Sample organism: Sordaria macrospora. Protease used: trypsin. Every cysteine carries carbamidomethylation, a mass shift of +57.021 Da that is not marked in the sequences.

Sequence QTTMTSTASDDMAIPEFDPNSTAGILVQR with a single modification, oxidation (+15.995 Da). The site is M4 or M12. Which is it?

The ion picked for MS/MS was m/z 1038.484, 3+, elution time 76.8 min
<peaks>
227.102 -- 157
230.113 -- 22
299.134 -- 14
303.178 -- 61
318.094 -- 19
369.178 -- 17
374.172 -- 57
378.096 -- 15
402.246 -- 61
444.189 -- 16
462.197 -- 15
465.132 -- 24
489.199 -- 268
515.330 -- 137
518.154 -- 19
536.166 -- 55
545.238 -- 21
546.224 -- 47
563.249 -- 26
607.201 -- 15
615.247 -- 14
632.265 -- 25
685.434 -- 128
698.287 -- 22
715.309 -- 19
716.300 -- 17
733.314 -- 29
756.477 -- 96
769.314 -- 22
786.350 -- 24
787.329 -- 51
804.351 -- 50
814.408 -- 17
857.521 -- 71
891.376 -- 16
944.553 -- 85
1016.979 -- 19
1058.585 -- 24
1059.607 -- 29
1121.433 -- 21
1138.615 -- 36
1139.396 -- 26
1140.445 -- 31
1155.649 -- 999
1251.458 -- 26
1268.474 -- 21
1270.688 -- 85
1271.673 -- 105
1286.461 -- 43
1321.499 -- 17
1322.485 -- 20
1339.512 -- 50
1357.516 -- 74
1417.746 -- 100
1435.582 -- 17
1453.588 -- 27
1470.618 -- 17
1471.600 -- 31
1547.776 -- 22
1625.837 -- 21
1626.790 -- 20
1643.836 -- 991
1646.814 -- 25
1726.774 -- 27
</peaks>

Placement on M12 fits b(4) at 462.197 and b(5) at 563.249; placement on M4 does not. The modification sits at M12, so the peptide is QTTMTSTASDDM[Oxidation]AIPEFDPNSTAGILVQR.

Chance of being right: 99%
Assigned peaks: internal PE at 227.102 | b(2) at 230.113 | internal PNS at 299.134 | y(2) at 303.178 | internal SDD at 318.094 | internal PEF at 374.172 | internal DDM[Oxidation] at 378.096 | y(3) at 402.246 | b(4)-H2O at 444.189 | b(4) at 462.197 | internal SDDM[Oxidation] at 465.132 | internal PEFD at 489.199 | y(4) at 515.330 | b(5)-H2O at 545.238 | b(5)-NH3 at 546.224 | b(5) at 563.249 | b(6)-H2O at 632.265 | y(6) at 685.434 | b(7)-H2O at 733.314 | y(7) at 756.477 | b(8)-H2O at 804.351 | y(8) at 857.521 | b(9)-H2O at 891.376 | y(9) at 944.553 | y(10) at 1058.585 | b(11)-H2O at 1121.433 | y(11)-NH3 at 1138.615 | y(11) at 1155.649 | b(12)-H2O at 1268.474 | y(12) at 1270.688 | b(13)-H2O at 1339.512 | b(13) at 1357.516 | y(13) at 1417.746 | b(14)-NH3 at 1453.588 | b(14) at 1470.618 | y(15)-H2O at 1625.837 | y(15) at 1643.836